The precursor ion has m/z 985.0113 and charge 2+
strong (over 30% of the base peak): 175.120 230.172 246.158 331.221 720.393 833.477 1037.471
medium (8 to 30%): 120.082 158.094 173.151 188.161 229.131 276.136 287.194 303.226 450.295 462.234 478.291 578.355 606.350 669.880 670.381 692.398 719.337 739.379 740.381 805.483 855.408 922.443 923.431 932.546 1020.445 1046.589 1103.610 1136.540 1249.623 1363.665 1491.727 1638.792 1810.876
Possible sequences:
* [+229.1629]-TFQNLVNGFAGESQ[+0.9840]AR (high)
Molecular formula: C83[13C]4H134N23[15N]O28
Monoisotopic mass: 1967.9904 Da
Share of listed intensity explained: 84%
Cleavages seen: 12 of 15
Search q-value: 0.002
From protein: Rubrerythrin (Dhaf_0382, B8G1S6)
Protein positions: 8-23
Protein's organism: Desulfitobacterium hafniense
Residues whose order the peaks leave open: A10-E12, S13-Q14
Labelled peaks: Imm-F (120.082) | y1-NH3+ (158.094) | y1+ (175.120) | y2-NH3+ (229.131) | intact tag (230.172) | y2+ (246.158) | internal FQ (276.136) | a1+ (303.226) | b1+ (331.221) | a2+ (450.295) | y4+ (462.234) | b2+ (478.291) | a3+ (578.355) | b3+ (606.350) | a4+ (692.398) | y7+ (719.337) | b4+ (720.393) | a5+ (805.483) | b5+ (833.477) | y9+ (923.431) | b6+ (932.546) | y10-NH3+ (1020.445) | y10+ (1037.471) | b7+ (1046.589) | b8+ (1103.610) | y11+ (1136.540) | y12+ (1249.623) | y13+ (1363.665) | y14+ (1491.727) | y15+ (1638.792)

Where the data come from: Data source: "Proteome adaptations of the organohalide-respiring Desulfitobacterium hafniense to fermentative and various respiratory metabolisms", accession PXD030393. Source organism: Desulfitobacterium hafniense DCB-2. Experimental condition: strain: DCB-2; material: cells; extract: OFF-Gel peptide fraction; fraction: 02. The protease used was trypsin. Acquisition: HCD on Orbitrap Fusion Lumos.